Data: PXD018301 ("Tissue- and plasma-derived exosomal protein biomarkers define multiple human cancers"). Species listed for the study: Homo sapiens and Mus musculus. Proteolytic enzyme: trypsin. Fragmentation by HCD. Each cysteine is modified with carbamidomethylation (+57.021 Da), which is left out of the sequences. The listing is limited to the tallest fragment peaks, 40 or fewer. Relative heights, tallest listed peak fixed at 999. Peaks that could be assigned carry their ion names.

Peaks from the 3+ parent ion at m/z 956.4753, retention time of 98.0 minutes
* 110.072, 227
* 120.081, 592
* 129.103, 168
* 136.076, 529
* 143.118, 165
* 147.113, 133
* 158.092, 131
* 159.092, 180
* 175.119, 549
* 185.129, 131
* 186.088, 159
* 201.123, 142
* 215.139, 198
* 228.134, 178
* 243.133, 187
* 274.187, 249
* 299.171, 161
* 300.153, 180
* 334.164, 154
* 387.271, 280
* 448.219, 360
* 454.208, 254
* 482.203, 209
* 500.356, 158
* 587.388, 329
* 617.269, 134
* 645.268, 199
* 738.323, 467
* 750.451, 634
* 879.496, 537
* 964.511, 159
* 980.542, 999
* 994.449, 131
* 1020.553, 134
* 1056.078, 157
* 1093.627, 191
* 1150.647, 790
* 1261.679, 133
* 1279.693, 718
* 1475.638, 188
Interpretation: no peptide assigned
Measured neutral mass: 2866.404 Da